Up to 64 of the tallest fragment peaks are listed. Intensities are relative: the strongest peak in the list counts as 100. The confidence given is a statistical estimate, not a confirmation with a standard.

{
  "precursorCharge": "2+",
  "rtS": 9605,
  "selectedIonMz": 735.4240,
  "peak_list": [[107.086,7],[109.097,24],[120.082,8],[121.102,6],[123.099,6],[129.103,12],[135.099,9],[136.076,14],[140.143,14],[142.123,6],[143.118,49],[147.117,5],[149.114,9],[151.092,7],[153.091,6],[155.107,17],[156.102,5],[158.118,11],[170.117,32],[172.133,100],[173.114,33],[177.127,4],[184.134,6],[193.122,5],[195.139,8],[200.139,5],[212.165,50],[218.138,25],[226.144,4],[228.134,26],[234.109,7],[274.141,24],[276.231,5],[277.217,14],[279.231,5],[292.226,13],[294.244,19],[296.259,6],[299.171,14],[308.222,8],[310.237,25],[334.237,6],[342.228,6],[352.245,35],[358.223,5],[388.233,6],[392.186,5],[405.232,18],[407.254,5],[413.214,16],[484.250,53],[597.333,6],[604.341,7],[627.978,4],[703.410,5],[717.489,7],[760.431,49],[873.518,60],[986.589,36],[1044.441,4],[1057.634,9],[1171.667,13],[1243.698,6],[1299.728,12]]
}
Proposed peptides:
1. KKQFDLLLAEHK, probability 80%
Peak assignments:
120.082: Imm-F
129.103: y1-H2O
413.214: y3
484.250: y4
597.333: y5
760.431: b6
873.518: b7
986.589: b8
1057.634: b9

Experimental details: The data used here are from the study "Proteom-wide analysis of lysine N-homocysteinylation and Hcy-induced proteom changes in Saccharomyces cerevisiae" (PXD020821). Peptides were produced with trypsin as the protease. Acquired on Q Exactive.